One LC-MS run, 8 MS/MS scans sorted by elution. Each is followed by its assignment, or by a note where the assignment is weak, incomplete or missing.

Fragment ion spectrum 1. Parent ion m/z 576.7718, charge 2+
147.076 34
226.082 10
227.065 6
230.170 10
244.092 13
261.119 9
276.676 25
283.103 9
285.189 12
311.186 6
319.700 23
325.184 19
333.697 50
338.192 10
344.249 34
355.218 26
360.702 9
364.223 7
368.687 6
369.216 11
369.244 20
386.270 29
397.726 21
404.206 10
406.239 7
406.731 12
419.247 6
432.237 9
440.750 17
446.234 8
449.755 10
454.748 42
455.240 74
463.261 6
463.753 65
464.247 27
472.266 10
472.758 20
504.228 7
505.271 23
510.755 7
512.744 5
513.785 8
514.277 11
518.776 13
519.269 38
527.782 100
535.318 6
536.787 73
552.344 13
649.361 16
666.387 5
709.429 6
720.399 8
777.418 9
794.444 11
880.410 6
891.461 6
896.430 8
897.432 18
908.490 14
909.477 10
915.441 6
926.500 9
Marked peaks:
| m/z | ion |
|---|---|
| 147.076 | y1 |
| 261.119 | y2 |
| 386.270 | b1 |
| 244.092 | y2-NH3 |
| 552.344 | b3-H3PO4 |
| 666.387 | b4-H3PO4 |
| 333.697 | b4-H3PO4++ |
| 369.216 | b5-H3PO4++ |
| 794.444 | b6-H3PO4 |
| 397.726 | b6-H3PO4++ |
| 908.490 | b7-H3PO4 |
| 454.748 | b7-H3PO4++ |
| 527.782 | precursor-H3PO4++ |
| 230.170 | intact tag |
Rank 1: (tmt)-RPS(ph)NAGNQ
Certainty: 99%
Competing matches: nothing close
Backbone bonds with an ion: 3 of 7 | Measured neutral mass: 1151.529 Da

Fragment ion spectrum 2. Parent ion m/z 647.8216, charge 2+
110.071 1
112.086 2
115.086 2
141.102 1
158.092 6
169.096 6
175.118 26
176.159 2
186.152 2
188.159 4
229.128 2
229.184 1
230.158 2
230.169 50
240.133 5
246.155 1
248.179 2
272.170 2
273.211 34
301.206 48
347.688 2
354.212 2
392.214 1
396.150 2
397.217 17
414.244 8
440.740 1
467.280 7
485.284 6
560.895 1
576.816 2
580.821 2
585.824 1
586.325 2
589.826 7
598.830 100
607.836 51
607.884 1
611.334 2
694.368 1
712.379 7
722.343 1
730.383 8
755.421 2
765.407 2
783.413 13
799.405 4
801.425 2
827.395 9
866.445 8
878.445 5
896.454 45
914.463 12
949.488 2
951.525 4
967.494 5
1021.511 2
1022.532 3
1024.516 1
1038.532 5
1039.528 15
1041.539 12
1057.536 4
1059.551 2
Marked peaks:
| m/z | ion |
|---|---|
| 175.118 | y1 |
| 246.155 | y2 |
| 414.244 | y4 |
| 485.284 | y5 |
| 586.325 | y6 |
| 730.383 | y8 |
| 301.206 | b1 |
| 158.092 | y1-NH3 |
| 229.128 | y2-NH3 |
| 397.217 | y4-NH3 |
| 799.405 | y9-H3PO4 |
| 896.454 | y10-H3PO4 |
| 467.280 | b3-H3PO4 |
| 611.334 | b5-H3PO4 |
| 712.379 | b6-H3PO4 |
| 783.413 | b7-H3PO4 |
| 1022.532 | b10-H3PO4 |
| 273.211 | a1 |
| 598.830 | precursor-H3PO4++ |
| 141.102 | internal AP-CO |
| 169.096 | internal AP |
| 240.133 | internal APA |
| 112.086 | Imm-R-NH3 |
| 230.169 | intact tag |
Rank 1: (tmt)-APS(ph)GSTAPAAR
Certainty: 99%
Competing matches: nothing close
Backbone bonds with an ion: 7 of 10 | Measured neutral mass: 1293.629 Da

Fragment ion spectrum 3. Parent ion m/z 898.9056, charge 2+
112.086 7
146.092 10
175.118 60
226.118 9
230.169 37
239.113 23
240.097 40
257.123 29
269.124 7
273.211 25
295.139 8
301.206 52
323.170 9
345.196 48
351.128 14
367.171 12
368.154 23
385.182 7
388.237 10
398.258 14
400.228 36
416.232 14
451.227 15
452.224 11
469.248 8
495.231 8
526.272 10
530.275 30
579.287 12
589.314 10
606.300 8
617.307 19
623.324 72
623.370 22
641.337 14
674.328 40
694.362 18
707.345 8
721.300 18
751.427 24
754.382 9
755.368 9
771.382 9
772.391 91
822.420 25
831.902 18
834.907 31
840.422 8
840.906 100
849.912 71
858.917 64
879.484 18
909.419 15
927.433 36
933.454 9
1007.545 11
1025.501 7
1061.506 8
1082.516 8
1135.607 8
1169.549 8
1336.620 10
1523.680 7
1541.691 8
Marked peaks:
| m/z | ion |
|---|---|
| 175.118 | y1 |
| 772.391 | y8 |
| 345.196 | b1 |
| 416.232 | b2 |
| 530.275 | b3 |
| 617.307 | b4 |
| 674.328 | b5 |
| 771.382 | b6 |
| 754.382 | y8-H2O |
| 755.368 | y8-NH3 |
| 1025.501 | y11-H3PO4 |
| 1082.516 | y12-H3PO4 |
| 1169.549 | y13-H3PO4 |
| 927.433 | b8-H3PO4 |
| 388.237 | a2 |
| 589.314 | a4 |
| 849.912 | precursor-H3PO4++ |
| 112.086 | Imm-R-NH3 |
| 230.169 | intact tag |
Rank 1: (tmt)-DANSGPSS(ph)PGGSAVER
Certainty: 85%
Competing matches: (tmt)-DANSGPS(ph)SPGGSAVER (15%)
These differ only in where the modification sits.
Backbone bonds with an ion: 8 of 15 | Measured neutral mass: 1795.797 Da

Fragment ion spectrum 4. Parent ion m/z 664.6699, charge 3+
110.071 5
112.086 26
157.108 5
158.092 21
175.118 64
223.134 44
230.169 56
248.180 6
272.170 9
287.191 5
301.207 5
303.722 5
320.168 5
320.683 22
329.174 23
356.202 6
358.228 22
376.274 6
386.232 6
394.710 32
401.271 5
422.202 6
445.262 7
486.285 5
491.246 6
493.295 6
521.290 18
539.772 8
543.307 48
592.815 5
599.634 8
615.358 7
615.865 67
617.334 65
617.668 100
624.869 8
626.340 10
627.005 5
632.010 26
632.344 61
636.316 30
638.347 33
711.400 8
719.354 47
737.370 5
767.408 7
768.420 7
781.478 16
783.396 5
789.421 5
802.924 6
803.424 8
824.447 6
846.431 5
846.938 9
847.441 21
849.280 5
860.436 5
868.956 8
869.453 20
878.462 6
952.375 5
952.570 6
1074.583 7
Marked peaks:
| m/z | ion |
|---|---|
| 175.118 | y1 |
| 615.358 | y7 |
| 386.232 | y8++ |
| 287.191 | b1 |
| 358.228 | b2 |
| 486.285 | b4 |
| 543.307 | b5 |
| 711.400 | b7 |
| 768.420 | b8 |
| 157.108 | y1-H2O |
| 158.092 | y1-NH3 |
| 789.421 | b17-H3PO4++ |
| 401.271 | a3 |
| 632.010 | precursor-H3PO4+++ |
| 112.086 | Imm-R-NH3 |
| 230.169 | intact tag |
Rank 1: (tmt)-GAAGGPAGANTS(ph)RGGIAAAR
Certainty: 70%
Competing matches: (tmt)-GAAGGPAGANT(ph)SRGGIAAAR (30%)
These differ only in where the modification sits.
Measured neutral mass: 1990.988 Da

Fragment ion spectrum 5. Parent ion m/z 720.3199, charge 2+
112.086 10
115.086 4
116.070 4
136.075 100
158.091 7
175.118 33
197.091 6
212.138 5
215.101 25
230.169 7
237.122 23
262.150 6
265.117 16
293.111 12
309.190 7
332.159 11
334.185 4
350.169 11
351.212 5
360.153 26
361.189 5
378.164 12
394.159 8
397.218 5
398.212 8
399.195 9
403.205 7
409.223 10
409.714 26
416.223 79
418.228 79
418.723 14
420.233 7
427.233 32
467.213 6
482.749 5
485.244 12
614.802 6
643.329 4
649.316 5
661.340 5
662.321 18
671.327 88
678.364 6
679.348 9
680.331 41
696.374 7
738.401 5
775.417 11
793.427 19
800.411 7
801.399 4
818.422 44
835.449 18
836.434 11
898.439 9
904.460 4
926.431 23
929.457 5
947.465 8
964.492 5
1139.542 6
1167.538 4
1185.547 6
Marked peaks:
| m/z | ion |
|---|---|
| 175.118 | y1 |
| 262.150 | y2 |
| 416.223 | y4 |
| 467.213 | y8++ |
| 215.101 | b2 |
| 378.164 | b3 |
| 158.091 | y1-NH3 |
| 398.212 | y4-H2O |
| 399.195 | y4-NH3 |
| 485.244 | y5-H3PO4 |
| 738.401 | y7-H3PO4 |
| 835.449 | y8-H3PO4 |
| 418.228 | y8-H3PO4++ |
| 964.492 | y9-H3PO4 |
| 482.749 | y9-H3PO4++ |
| 614.802 | y11-H3PO4++ |
| 197.091 | b2-H2O |
| 360.153 | b3-H2O |
| 926.431 | b8-H3PO4 |
| 1167.538 | b11-H3PO4 |
| 350.169 | a3 |
| 671.327 | precursor-H3PO4++ |
| 237.122 | internal TY-CO |
| 265.117 | internal TY |
| 293.111 | internal YE |
| 351.212 | internal PPR |
| 394.159 | internal TYE |
| 112.086 | Imm-R-NH3 |
| 136.075 | Imm-Y |
Rank 1: (ac)-ATYEPPRS(ph)PGSR
Certainty: 99%
Competing matches: nothing close
Backbone bonds with an ion: 6 of 11 | Measured neutral mass: 1438.625 Da

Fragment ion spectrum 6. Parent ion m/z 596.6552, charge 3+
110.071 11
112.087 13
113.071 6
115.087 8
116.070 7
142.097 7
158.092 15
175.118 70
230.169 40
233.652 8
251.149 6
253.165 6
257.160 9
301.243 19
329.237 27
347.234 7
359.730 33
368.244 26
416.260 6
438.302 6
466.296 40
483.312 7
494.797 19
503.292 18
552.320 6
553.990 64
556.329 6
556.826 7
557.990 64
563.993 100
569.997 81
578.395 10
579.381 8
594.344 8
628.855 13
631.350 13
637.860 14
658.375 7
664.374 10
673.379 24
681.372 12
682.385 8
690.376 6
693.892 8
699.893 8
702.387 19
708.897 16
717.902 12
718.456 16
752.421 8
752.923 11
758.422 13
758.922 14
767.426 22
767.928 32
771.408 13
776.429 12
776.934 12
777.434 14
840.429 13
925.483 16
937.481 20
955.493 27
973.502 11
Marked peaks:
| m/z | ion |
|---|---|
| 175.118 | y1 |
| 416.260 | y4 |
| 503.292 | y5 |
| 631.350 | y6 |
| 702.387 | y7 |
| 329.237 | b1 |
| 466.296 | b2 |
| 233.652 | b2++ |
| 579.381 | b3 |
| 368.244 | b4++ |
| 158.092 | y1-NH3 |
| 257.160 | y2-NH3 |
| 771.408 | y8-H3PO4 |
| 955.493 | y10-H3PO4 |
| 681.372 | y13-H3PO4++ |
| 718.456 | b4-NH3 |
| 359.730 | b4-NH3++ |
| 494.797 | b7-H3PO4++ |
| 594.344 | b9-H3PO4++ |
| 637.860 | b10-H3PO4++ |
| 673.379 | b11-H3PO4++ |
| 708.897 | b12-H3PO4++ |
| 301.243 | a1 |
| 438.302 | a2 |
| 563.993 | precursor-H3PO4+++ |
| 251.149 | internal HL |
| 110.071 | Imm-H |
| 112.087 | Imm-R-NH3 |
| 230.169 | intact tag |
Rank 1: (tmt)-VHLRPSS(ph)AQSAAVR
Certainty: 95%
Competing matches: nothing close
Backbone bonds with an ion: 9 of 13 | Measured neutral mass: 1786.944 Da

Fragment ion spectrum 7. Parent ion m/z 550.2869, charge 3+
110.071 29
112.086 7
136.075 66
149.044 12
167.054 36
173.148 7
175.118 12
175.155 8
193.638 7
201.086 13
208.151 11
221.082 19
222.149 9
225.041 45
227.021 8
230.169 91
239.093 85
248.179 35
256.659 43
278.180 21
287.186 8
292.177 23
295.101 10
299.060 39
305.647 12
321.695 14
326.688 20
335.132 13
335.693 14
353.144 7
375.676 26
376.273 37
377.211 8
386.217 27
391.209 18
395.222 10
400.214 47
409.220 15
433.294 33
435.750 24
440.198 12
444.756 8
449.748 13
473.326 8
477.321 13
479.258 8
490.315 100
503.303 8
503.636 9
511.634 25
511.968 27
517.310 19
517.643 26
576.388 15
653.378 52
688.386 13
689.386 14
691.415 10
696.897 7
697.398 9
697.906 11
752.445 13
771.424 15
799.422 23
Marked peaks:
| m/z | ion |
|---|---|
| 376.273 | y1 |
| 433.294 | y2 |
| 490.315 | y3 |
| 653.378 | y4 |
| 752.445 | y5 |
| 193.638 | b1++ |
| 222.149 | b2++ |
| 305.647 | b3++ |
| 256.659 | b3-H3PO4++ |
| 292.177 | b4-H3PO4++ |
| 335.693 | b5-H3PO4++ |
| 375.676 | b5-H2O++ |
| 799.422 | b6-H3PO4 |
| 400.214 | b6-H3PO4++ |
| 440.198 | b6-H2O++ |
| 449.748 | b7-H3PO4++ |
| 112.086 | Imm-R-NH3 |
| 136.075 | Imm-Y |
| 230.169 | intact tag |
Rank 1: (tmt)-RGS(ph)ASEVYGGK(tmt)
Certainty: 99%
Competing matches: nothing close
Backbone bonds with an ion: 8 of 10 | Measured neutral mass: 1647.839 Da

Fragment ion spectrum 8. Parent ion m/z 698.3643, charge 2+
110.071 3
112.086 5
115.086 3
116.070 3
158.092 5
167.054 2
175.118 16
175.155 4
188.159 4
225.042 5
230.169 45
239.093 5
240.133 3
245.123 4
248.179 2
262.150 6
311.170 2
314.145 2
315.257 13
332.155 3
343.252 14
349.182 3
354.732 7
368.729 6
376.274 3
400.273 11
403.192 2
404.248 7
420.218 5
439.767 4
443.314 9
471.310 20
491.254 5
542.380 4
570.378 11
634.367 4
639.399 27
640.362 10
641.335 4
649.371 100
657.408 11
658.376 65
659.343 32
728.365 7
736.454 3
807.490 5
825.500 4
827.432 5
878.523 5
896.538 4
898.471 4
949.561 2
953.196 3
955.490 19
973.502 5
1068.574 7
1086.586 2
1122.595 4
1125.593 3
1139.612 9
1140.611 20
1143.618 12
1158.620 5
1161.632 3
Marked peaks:
| m/z | ion |
|---|---|
| 175.118 | y1 |
| 262.150 | y2 |
| 349.182 | y3 |
| 420.218 | y4 |
| 491.254 | y5 |
| 659.343 | y7 |
| 343.252 | b1 |
| 400.273 | b2 |
| 471.310 | b3 |
| 570.378 | b4 |
| 158.092 | y1-NH3 |
| 245.123 | y2-NH3 |
| 332.155 | y3-NH3 |
| 403.192 | y4-NH3 |
| 641.335 | y7-H2O |
| 728.365 | y8-H3PO4 |
| 827.432 | y9-H3PO4 |
| 898.471 | y10-H3PO4 |
| 955.490 | y11-H3PO4 |
| 639.399 | b5-H3PO4 |
| 736.454 | b6-H3PO4 |
| 807.490 | b7-H3PO4 |
| 878.523 | b8-H3PO4 |
| 949.561 | b9-H3PO4 |
| 315.257 | a1 |
| 443.314 | a3 |
| 542.380 | a4 |
| 649.371 | precursor-H3PO4++ |
| 240.133 | internal PAA |
| 311.170 | internal PAAA |
| 112.086 | Imm-R-NH3 |
| 230.169 | intact tag |
Rank 1: (tmt)-LGAVS(ph)PAAASSR
Certainty: 99%
Competing matches: nothing close
Backbone bonds with an ion: 10 of 11 | Measured neutral mass: 1394.714 Da

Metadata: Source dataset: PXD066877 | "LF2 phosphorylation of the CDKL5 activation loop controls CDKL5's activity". The sample was taken from Chlamydomonas reinhardtii. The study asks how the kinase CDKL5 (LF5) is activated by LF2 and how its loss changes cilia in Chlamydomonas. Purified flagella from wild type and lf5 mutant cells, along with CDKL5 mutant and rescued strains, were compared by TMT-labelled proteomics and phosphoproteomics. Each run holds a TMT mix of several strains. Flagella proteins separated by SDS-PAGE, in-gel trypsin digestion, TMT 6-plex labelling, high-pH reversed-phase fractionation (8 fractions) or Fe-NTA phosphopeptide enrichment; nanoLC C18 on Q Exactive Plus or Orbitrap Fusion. Experimental condition: method: TMT 6-plex, Q Exactive Plus. Peptides were produced with trypsin as the protease. Fragment ions were generated by HCD.